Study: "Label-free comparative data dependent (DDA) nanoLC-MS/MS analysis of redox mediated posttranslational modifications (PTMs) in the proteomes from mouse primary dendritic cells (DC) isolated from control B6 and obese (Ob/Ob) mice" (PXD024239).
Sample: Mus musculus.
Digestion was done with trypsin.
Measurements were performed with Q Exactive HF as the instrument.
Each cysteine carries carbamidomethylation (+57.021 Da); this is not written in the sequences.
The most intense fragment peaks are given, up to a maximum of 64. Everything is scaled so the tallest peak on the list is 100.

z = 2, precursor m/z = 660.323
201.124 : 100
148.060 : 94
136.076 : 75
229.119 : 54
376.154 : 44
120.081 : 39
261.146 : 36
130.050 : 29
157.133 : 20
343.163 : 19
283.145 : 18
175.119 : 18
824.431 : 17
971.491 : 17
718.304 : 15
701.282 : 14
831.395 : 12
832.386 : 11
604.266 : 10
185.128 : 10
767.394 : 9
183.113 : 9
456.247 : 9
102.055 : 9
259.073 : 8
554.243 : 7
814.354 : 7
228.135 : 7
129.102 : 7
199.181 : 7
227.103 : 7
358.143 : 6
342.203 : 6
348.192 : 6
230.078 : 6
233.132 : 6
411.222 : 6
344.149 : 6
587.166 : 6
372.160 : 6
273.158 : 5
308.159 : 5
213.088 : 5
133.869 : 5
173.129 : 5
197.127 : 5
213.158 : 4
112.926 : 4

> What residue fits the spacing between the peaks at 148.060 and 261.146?
The interval measures 113.086 and matches leucine or isoleucine (L/I), residue mass 113.084.

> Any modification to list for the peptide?
Yes, record oxidation on M3.

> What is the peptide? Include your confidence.
VEM[+15.9949]LDNLLDIE
Match confidence: very strong

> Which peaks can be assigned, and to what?
148.060 -> y1, 261.146 -> y2, 229.119 -> b2, 376.154 -> b3, 604.266 -> b5, 718.304 -> b6, 831.395 -> b7, 130.050 -> y1-H2O, 358.143 -> b3-H2O, 701.282 -> b6-NH3, 767.394 -> b7-CH4SO, 201.124 -> a2, 228.135 -> int NL, 230.078 -> int DN, 342.203 -> int LLD, 343.163 -> int LDN, 456.247 -> int LDNL, 102.055 -> immonium E